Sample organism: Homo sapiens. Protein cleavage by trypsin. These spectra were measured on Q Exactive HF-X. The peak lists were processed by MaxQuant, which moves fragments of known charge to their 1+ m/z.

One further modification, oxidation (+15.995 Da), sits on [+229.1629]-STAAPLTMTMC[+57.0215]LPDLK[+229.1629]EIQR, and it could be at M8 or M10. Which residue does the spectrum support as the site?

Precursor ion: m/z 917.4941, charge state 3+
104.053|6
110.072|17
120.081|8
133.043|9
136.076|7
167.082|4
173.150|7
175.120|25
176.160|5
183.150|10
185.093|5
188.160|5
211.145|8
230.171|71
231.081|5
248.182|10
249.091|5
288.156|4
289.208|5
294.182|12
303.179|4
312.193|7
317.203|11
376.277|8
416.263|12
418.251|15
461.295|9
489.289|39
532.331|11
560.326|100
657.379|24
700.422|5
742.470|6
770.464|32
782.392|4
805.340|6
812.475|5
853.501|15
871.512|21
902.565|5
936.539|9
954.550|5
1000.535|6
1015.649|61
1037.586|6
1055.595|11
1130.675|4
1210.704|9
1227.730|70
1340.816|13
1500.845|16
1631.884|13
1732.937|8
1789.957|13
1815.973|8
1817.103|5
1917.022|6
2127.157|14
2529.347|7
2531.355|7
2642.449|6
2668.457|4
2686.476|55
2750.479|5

Result: site M8, [+229.1629]-STAAPLTM[+15.9949]TMC[+57.0215]LPDLK[+229.1629]EIQR. The fragment evidence, y(11) at 1631.884 and y(12) at 1732.937, agrees with M8 but not with M10.

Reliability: near certain
Peaks accounted for: 560.326 is b(4) | 230.171 is intact tag | 1227.730 is y(8) | 1015.649 is y(6) | 489.289 is b(3) | 770.464 is b(6) | 175.120 is y(1) | 657.379 is b(5) | 871.512 is b(7) | 1500.845 is y(10) | 418.251 is b(2) | 853.501 is b(7)-H2O | 2127.157 is y(16)-CH4SO | 1340.816 is y(9) | 1631.884 is y(11) | 416.263 is y(3) | 294.182 is int. PLT-H2O | 317.203 is b(1) | 1055.595 is b(9)-CH4SO | 532.331 is a(4) | 183.150 is int. PL-CO | 461.295 is a(3) | 1210.704 is y(8)-NH3 | 133.043 is imm. C(cam) | 211.145 is int. PL | 1732.937 is y(12) | 1815.973 is y(13)-CH4SO | 312.193 is int. PLT | 1917.022 is y(14)-CH4SO | 742.470 is a(6) | 104.053 is imm. M | 1000.535 is b(8)-H2O | 902.565 is y(5) | 249.091 is int. TM[+15.9949] | 954.550 is b(8)-CH4SO | 289.208 is a(1) | 231.081 is int. TM[+15.9949]-H2O | 2750.479 is parent | 812.475 is int. PDLK[+229.1629]E | 1130.675 is y(7) | 303.179 is y(2)